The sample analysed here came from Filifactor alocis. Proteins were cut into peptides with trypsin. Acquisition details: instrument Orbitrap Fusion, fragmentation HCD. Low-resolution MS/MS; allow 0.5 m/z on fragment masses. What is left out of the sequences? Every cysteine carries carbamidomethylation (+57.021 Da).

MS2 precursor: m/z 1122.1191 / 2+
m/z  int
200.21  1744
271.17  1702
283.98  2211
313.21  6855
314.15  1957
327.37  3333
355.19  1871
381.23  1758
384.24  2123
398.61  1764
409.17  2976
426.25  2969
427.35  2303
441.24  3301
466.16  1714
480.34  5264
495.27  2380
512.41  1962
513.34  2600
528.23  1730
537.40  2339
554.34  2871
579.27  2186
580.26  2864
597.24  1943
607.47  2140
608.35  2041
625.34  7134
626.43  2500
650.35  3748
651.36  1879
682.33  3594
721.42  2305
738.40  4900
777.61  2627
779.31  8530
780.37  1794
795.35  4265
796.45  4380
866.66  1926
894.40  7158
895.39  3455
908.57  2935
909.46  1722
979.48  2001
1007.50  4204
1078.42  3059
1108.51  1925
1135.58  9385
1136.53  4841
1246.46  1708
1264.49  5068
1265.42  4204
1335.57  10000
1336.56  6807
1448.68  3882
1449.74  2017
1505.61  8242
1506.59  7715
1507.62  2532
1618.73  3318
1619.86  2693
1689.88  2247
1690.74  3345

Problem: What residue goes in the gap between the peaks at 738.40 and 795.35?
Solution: The residue mass of glycine (G) is 57.02, which matches the gap of 56.95.

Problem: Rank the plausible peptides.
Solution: IGIAAQALGIAEGALDEAVAYVK
Match confidence: near certain, 99%

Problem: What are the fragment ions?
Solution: b(4) = 355.19, y(3) = 409.17, b(5) = 426.25, y(4) = 480.34, b(6) = 554.34, y(5) = 579.27, a(7) = 597.24, b(7) = 625.34, b(7) 13C = 626.43, y(6) = 650.35, y(6) 13C = 651.36, b(8)-NH3 = 721.42, b(8) = 738.40, y(7) = 779.31, y(7) 13C = 780.37, b(9) = 795.35, y(8) = 894.40, y(8) 13C = 895.39, b(10) = 908.57, b(11) = 979.48, y(9) = 1007.50, y(10) = 1078.42, b(12) = 1108.51, y(11) = 1135.58, y(11) 13C = 1136.53, y(12) = 1264.49, y(12) 13C = 1265.42, y(13) = 1335.57, y(13) 13C = 1336.56, y(14) = 1448.68, y(14) 13C = 1449.74, y(15) = 1505.61, y(15) 13C = 1506.59, y(16) = 1618.73, y(16) 13C = 1619.86, y(17) = 1689.88

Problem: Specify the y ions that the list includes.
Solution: y3, y4, y5, y6, y7, y8, y9, y10, y11, y12, y13, y14, y15, y16 and y17.

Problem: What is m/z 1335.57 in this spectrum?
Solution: At m/z 1335.57: y(13), corresponding to the last 13 residues (AEGALDEAVAYVK), charge 1+.

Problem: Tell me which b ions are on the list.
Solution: b4, b5, b6, b7, b8, b9, b10, b11 and b12.